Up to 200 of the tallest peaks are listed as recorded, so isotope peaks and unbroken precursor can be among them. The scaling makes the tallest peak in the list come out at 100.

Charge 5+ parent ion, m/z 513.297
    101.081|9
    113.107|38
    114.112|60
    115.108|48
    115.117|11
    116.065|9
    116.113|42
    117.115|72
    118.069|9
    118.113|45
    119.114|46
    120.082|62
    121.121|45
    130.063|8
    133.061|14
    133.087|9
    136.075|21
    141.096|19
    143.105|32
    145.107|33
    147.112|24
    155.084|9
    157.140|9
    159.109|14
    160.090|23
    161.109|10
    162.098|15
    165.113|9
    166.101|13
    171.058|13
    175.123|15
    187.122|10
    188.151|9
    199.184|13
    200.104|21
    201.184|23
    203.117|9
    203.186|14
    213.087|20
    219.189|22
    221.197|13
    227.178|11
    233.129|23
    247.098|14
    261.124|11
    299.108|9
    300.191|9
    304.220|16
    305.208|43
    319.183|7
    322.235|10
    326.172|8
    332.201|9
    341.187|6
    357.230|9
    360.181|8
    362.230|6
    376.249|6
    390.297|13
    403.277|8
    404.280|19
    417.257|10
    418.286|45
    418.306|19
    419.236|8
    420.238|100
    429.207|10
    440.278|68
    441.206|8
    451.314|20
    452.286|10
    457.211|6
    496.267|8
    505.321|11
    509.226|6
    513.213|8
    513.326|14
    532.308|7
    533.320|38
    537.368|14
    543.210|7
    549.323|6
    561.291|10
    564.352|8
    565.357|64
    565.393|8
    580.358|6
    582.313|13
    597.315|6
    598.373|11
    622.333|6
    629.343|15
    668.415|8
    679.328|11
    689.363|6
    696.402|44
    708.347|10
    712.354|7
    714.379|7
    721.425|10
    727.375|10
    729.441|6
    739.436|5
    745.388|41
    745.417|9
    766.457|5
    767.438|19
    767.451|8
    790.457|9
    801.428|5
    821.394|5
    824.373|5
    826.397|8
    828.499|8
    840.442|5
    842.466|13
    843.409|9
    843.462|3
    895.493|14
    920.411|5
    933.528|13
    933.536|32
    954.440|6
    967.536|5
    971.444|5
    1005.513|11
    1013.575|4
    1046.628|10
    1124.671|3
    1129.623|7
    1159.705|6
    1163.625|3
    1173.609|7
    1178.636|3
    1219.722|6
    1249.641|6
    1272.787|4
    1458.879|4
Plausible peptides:
1. (itraq8)-DLPDPYVSVLLLPDK(itraq8)NR: 99%
Intensity explained: 32%
Bonds covered: 10 of 16
Source protein: Extended synaptotagmin-1 (Esyt1, Q3U7R1)
Residues: 992-1008
Organism: Mus musculus
Fragment matches:
* 113.11 = reporter ion
* 114.11 = reporter ion
* 115.11 = reporter ion
* 115.12 = reporter ion
* 116.11 = reporter ion
* 117.12 = reporter ion
* 118.11 = reporter ion
* 119.11 = reporter ion
* 121.12 = reporter ion
* 136.08 = Imm-Y
* 420.24 = b1
* 505.32 = a2
* 533.32 = b2
* 580.36 = y7^2
* 721.43 = y10-NH3^2
* 745.42 = b4
* 842.47 = b5
* 843.46 = b5 M+1
* 933.54 = y5
* 1005.51 = b6
* 1046.63 = y6
* 1159.71 = y7
* 1173.61 = b8-H2O
* 1272.79 = y8
* 1458.88 = y10

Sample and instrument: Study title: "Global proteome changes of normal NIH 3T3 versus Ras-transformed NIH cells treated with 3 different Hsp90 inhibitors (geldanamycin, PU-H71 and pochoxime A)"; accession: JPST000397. The sample derives from Mus musculus. The sample: material: cultured fibroblast cells; time: 24 h treatment; medium: DMEM with 10% fetal bovine serum; mixed in run: normal NIH-3T3 and Ras-transformed NIH-3T3 cells treated with vehicle (DMSO), geldanamycin, PU-H71 or pochoxime A. Digestion was done with trypsin. Spectra from TripleTOF 5600.